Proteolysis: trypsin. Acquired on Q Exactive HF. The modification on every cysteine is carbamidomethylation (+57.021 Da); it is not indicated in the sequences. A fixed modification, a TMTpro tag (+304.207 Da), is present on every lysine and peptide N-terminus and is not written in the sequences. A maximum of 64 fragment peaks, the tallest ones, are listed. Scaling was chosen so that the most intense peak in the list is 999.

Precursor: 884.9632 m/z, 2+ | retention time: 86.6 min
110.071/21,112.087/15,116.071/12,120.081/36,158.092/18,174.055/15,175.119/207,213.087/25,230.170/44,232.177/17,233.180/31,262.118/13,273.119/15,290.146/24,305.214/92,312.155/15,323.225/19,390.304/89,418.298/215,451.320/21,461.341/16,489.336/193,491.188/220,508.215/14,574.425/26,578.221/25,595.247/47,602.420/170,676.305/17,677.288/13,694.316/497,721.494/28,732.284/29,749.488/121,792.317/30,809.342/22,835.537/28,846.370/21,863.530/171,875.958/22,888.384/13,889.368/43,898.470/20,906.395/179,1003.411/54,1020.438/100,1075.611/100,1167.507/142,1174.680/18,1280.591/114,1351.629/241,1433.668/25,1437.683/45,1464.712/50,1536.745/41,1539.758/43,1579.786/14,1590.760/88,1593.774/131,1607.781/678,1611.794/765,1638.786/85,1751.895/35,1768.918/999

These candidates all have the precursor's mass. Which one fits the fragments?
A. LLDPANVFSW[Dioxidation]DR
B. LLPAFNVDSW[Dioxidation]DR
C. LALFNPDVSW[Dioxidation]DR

Answer C: LALFNPDVSW[Dioxidation]DR. Matches (b and y ions) = 8 for A, 9 for B and 18 for C.

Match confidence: 0.90
Assignments: 1768.918 is parent, 694.316 is y(5), 1351.629 is y(11), 491.188 is y(3)-NH3, 418.298 is b(1), 175.119 is y(1), 489.336 is b(2), 906.395 is y(7), 863.530 is b(5), 602.420 is b(3), 1167.507 is y(9), 749.488 is b(4), 1280.591 is y(10), 1075.611 is b(7), 1020.438 is y(8), 305.214 is tag ion, 390.304 is a(1), 1003.411 is y(8)-NH3, 595.247 is y(4), 889.368 is y(7)-NH3, 120.081 is immonium F, 792.317 is y(6)-NH3, 732.284 is internal-PDVSW[Dioxidation]D, 835.537 is a(5), 721.494 is a(4), 574.425 is a(3), 213.087 is internal-PD, 578.221 is y(4)-NH3, 290.146 is y(2), 875.958 is parent-H2O²⁺, 809.342 is y(6), 158.092 is y(1)-NH3, 1174.680 is b(8), 461.341 is a(2), 273.119 is y(2)-NH3, 312.155 is internal-PDV, 112.087 is immonium R-NH3, 508.215 is y(3), 677.288 is y(5)-NH3, 262.118 is internal-FN, 888.384 is y(7)-H2O